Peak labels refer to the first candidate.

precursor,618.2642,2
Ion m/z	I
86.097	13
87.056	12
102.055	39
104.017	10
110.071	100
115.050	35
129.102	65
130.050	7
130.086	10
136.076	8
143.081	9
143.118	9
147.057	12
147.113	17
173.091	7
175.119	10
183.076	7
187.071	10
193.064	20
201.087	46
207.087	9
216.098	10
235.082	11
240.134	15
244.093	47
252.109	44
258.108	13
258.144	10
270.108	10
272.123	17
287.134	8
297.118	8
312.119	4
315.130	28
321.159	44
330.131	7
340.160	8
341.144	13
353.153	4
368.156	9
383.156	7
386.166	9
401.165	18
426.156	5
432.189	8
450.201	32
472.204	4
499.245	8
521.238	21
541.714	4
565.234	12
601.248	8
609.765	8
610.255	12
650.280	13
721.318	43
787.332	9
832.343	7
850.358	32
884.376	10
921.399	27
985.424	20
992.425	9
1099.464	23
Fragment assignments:
244.093	b3+
321.159	y2+
721.318	y6+
102.055	imm(E)
115.050	b2+
450.201	y3+
850.358	y7+
315.130	b4+
921.399	y8+
521.238	y4+
193.064	y1+
401.165	int(EAAE)
272.123	int(EAA)
650.280	y5+
258.108	int(GEA)
87.056	a2+
216.098	a3+
992.425	y9+
386.166	b5+
368.156	b5-H2O+
287.134	a4+
432.189	y3-H2O+
297.118	b4-H2O+
330.131	int(EAE)
832.343	y7-H2O+
312.119	int(EAE-H2O)
Plausible peptides: {"GGEAAEAEAEKC(pam)": "secure"}
Mods: propionamide on C12 | Molecular formula: C48H78N14O22S | Calculated mass: 1234.5136 Da | Precursor mass error: +0.2 ppm | Intensity explained: 47% | Bond coverage: 10 of 11 | Protein: Metallothionein-3 (MT3, P25713) | Protein's organism: Homo sapiens | Order not shown by the fragments: none

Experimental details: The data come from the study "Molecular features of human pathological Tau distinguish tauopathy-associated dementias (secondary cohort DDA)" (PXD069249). The sample under study is from Homo sapiens. Sample conditions: material: brain tissue, Brodmann area 39; extract: sarkosyl-insoluble fraction; clinical group: Pick's disease. Enzymatic digestion was performed using trypsin. MS instrument: Q Exactive HF | fragmentation: HCD.